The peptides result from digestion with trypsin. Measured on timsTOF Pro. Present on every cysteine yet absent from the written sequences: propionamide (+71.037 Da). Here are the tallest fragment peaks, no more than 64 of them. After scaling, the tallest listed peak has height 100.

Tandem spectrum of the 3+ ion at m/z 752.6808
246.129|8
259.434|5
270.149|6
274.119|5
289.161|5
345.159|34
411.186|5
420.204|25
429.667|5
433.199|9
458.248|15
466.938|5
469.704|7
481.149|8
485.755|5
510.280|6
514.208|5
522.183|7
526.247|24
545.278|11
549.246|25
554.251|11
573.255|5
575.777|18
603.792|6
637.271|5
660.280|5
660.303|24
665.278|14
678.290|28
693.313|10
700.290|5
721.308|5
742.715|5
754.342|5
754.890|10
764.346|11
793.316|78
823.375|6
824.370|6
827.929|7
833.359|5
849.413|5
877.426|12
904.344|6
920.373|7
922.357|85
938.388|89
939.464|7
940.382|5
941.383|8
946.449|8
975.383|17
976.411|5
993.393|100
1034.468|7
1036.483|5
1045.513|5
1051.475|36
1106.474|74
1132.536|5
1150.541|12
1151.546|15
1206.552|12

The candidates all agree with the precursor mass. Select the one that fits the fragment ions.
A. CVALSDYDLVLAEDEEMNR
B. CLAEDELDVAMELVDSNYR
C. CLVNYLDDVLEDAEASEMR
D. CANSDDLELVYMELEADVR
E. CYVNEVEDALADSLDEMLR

A. b and y ion matches: 17 for A, 0 for B, 0 for C, 0 for D and 0 for E.

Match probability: 99%
Fragment assignments: a2 = 246.129, b2 = 274.119, y2 = 289.161, b3 = 345.159, y3 = 420.204, b4 = 458.248, b5 = 545.278, y4 = 549.246, y5-H2O = 660.280, b6 = 660.303, y5 = 678.290, y6 = 793.316, b7 = 823.375, y7-H2O = 904.344, b8-H2O = 920.373, y7 = 922.357, b8 = 938.388, y8-H2O = 975.383, y8 = 993.393, b9 = 1051.475, y9 = 1106.474, b10-H2O = 1132.536, b10 = 1150.541, b10 iso1 = 1151.546